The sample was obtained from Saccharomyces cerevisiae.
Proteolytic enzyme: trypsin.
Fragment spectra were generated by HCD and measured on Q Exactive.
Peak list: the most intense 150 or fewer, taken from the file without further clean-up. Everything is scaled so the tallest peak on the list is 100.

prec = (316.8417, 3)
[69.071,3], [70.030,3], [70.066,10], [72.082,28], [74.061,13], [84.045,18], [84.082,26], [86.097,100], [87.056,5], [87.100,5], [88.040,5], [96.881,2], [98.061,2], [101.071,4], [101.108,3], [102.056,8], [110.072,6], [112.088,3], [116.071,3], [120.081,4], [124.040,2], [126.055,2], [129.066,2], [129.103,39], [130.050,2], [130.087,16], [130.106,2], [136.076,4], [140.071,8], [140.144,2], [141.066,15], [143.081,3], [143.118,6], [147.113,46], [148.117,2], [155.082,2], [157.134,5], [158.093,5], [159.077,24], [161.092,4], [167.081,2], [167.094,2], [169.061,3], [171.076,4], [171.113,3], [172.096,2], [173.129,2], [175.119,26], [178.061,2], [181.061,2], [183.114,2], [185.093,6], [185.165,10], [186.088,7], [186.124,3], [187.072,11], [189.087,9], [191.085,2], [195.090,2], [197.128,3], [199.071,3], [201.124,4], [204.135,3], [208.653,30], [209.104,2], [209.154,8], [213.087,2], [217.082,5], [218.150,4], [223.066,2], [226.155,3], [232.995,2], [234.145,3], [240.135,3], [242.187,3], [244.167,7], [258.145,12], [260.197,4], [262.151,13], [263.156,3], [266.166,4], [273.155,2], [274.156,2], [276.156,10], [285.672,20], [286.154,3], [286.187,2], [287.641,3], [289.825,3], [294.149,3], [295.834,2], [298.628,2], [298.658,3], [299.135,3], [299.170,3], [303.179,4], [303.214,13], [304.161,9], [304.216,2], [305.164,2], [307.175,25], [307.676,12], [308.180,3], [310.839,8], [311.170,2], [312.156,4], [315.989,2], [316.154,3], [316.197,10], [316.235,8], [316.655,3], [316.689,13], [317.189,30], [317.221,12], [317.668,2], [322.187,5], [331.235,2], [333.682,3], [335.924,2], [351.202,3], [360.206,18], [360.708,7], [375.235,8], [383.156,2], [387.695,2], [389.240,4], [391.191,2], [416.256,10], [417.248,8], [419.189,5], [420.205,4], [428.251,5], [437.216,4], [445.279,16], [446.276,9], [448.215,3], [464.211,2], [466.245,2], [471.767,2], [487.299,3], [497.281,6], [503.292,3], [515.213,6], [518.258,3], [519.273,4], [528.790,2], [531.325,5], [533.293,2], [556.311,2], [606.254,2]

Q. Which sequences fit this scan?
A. QTSTDIKR
Est. probability: 95%

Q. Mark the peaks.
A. y1+ (175.119), y2+ (303.214), y3++ (208.653), y4+ (531.325), y4++ (266.166), y6++ (360.206), y7+++ (274.156), y1-NH3+ (158.093), y2-NH3+ (286.187), y6-H2O++ (351.202), b2-NH3+ (213.087), b3-H2O+ (299.135), b5-H2O+ (515.213), a1+ (101.071), parent-H2O+++ (310.839), imm(T) (74.061), imm(Q-NH3) (84.045), imm(K-NH3) (84.082), imm(L/I) (86.097), imm(D) (88.040), imm(K) (101.108), imm(R-NH3) (112.088), imm(L/I) M+1 (87.100), y3++ M+1 (209.154), y2+ M+1 (304.216), parent-H2O+++ M+1 (311.170), y6++ M+1 (360.708)